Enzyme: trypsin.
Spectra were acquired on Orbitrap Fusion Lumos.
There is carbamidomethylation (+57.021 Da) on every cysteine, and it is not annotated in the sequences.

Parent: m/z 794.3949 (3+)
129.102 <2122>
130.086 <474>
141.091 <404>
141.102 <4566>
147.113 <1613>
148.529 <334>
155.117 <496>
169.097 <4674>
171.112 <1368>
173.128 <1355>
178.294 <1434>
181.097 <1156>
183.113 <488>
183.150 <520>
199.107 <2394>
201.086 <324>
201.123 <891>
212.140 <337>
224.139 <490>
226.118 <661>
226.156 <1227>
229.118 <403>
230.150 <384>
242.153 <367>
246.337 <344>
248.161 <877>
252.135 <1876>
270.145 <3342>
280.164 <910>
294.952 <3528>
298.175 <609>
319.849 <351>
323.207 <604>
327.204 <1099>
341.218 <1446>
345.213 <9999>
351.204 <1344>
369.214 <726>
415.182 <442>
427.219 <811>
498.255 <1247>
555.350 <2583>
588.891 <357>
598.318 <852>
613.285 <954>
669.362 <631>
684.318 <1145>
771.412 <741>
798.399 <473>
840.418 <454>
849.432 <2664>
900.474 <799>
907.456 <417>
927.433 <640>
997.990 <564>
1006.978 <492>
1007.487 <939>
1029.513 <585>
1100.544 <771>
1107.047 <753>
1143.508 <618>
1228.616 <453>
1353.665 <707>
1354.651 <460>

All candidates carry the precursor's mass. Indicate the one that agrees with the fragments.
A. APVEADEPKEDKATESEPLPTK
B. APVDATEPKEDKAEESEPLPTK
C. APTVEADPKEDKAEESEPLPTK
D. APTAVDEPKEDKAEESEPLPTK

Option C: APTVEADPKEDKAEESEPLPTK. Matched b and y ions per candidate: 8 for A, 12 for B, 15 for C and 13 for D.

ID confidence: almost certain, 99%
Matched peaks:
ion	m/z
y1	147.11
y2	248.16
y3	345.21
y5	555.35
y8	900.47
y9	1029.51
y10	1100.54
y15^2	849.43
y18^2	1006.98
y20^2	1107.05
b2	169.10
b3	270.15
b4	369.21
b5	498.26
b7	684.32
y1-H2O	129.10
y1-NH3	130.09
y2-H2O	230.15
y3-H2O	327.20
y15-H2O^2	840.42
y18-H2O^2	997.99
b3-H2O	252.14
b4-H2O	351.20
a2	141.10
a3	242.15
a4	341.22
internal PT-CO	171.11
internal TV-CO	173.13
internal PT-H2O	181.10
internal TV-H2O	183.11
internal PT	199.11
internal EA	201.09
internal TV	201.12
internal PK	226.16
internal VE	229.12
internal PTV-H2O	280.16
internal PTV	298.18
internal VEAD	415.18
internal PTVE	427.22
internal PKEDK	598.32
internal PTVEAD	613.29
y18^2 iso1	1007.49